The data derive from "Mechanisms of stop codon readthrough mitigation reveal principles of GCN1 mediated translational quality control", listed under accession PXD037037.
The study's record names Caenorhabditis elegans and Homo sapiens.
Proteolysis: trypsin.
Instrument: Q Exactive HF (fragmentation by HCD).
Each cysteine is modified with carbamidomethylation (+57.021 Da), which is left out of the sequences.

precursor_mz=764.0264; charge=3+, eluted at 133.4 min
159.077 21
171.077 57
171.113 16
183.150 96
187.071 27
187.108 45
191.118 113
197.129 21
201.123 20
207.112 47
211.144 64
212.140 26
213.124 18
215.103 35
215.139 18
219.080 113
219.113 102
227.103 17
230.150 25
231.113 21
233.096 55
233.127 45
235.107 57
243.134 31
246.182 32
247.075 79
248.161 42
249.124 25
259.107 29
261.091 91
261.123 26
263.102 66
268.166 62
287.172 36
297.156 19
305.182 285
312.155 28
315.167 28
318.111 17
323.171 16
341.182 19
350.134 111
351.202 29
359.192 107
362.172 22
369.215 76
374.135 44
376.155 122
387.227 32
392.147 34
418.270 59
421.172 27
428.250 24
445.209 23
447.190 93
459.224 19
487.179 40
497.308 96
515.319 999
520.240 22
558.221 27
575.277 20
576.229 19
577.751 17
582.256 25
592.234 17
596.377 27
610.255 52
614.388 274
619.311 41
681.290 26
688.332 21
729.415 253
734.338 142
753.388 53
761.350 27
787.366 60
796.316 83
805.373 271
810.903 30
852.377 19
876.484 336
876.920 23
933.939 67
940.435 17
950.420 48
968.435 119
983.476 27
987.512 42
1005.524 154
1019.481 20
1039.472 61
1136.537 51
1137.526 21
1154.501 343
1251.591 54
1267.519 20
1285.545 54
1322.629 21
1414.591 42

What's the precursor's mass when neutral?
Subtract 1.00728 from the m/z and multiply the result by 3: 2289.057 Da.

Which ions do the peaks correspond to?
248.161 = y2 +TK, 305.182 = y3 +G, 418.270 = y4 +I, 515.319 = y5 +P, 614.388 = y6 +V, 729.415 = y7 +D, 876.484 = y8 +F, 1005.524 = y9 +E, 1251.591 = y11 +DM, 1322.629 = y12 +A, 230.150 = b2 +KT, 359.192 = b3 +E, 619.311 = b5 +PY, 734.338 = b6 +D, 805.373 = b7 +A, 968.435 = b8 +Y, 1039.472 = b9 +A, 520.240 = b9^2+, 1154.501 = b10 +D, 577.751 = b10^2+, 1285.545 = b11 +M, 1414.591 = b12 +E, 287.172 = y3-H2O, 201.123 = y4-NH3^2+, 497.308 = y5-H2O, 596.377 = y6-H2O, 987.512 = y9-H2O, 212.140 = b2-H2O, 213.124 = b2-NH3, 341.182 = b3-H2O, 787.366 = b7-H2O, 950.420 = b8-H2O, 1267.519 = b11-H2O, 940.435 = a8, 159.077 = int(GT), 171.113 = int(IG), 183.150 = int(PI-CO), 187.071 = int(DA), 187.108 = int(DV-CO), 197.129 = int(VP), 207.112 = int(AY-CO), 211.144 = int(PI), 215.103 = int(DV), 219.080 = int(DM-CO), 227.103 = int(EP), 233.096 = int(ME-CO), 233.127 = int(PY-CO), 235.107 = int(AY), 247.075 = int(DM), 261.091 = int(ME), 261.123 = int(PY), 263.102 = int(FD), 268.166 = int(PIG), 312.155 = int(DVP), 318.111 = int(ADM), 350.134 = int(YDA), 362.172 = int(FDV), 369.215 = int(PIGT), 374.135 = int(EFD-H2O), 392.147 = int(EFD), 421.172 = int(DAYA), 447.190 = int(PYDA), 459.224 = int(FDVP), 610.255 = int(PYDAY), 681.290 = int(PYDAYA)

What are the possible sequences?
KTEPYDAYADMEFDVPIGTK
Match confidence: 99%

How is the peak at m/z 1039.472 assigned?
That peak, m/z 1039.472, is b9: the first 9 residues (KTEPYDAYA), charge 1+.

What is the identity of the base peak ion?
The annotation at m/z 515.319 is y5, which stands for the last 5 residues (PIGTK), charge 1+.

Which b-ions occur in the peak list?
b2, b3, b5, b6, b7, b8, b9, b10, b11 and b12.

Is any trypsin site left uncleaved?
1 missed: after K1.